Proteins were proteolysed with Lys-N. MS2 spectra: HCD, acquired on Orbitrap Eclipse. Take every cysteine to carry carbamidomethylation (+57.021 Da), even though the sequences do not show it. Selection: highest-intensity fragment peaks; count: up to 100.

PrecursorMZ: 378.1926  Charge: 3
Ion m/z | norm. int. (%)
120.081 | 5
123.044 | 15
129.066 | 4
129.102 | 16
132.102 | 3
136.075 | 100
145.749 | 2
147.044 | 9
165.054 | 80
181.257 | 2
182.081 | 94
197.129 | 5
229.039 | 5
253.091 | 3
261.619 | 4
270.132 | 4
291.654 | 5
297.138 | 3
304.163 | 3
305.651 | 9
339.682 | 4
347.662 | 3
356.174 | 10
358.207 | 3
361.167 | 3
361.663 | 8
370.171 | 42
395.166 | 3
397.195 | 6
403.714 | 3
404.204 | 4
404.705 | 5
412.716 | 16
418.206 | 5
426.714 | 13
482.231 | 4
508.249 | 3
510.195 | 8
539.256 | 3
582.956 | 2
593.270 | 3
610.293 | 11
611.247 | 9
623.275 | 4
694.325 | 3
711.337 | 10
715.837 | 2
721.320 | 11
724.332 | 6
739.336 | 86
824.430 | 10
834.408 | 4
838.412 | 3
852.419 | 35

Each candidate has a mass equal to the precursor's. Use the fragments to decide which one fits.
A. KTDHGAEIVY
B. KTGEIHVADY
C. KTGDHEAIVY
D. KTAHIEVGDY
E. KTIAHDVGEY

The peptide is KTDHGAEIVY (A). Looking at matched b and y ions, we get 10 for A, 1 for B, 7 for C, 1 for D and 1 for E.

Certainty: 99%
Ions assigned: 182.081 (y1 +Y) | 482.231 (b4) | 539.256 (b5 +G) | 270.132 (b5^2) | 610.293 (b6 +A) | 305.651 (b6^2) | 739.336 (b7 +E) | 370.171 (b7^2) | 852.419 (b8 +I) | 426.714 (b8^2) | 261.619 (b5-NH3^2) | 593.270 (b6-NH3) | 297.138 (b6-NH3^2) | 721.320 (b7-H2O) | 361.167 (b7-H2O^2) | 834.408 (b8-H2O) | 711.337 (a7) | 824.430 (a8) | 129.066 (int. GA) | 253.091 (int. DH) | 395.166 (int. HGAE) | 136.075 (Y immonium)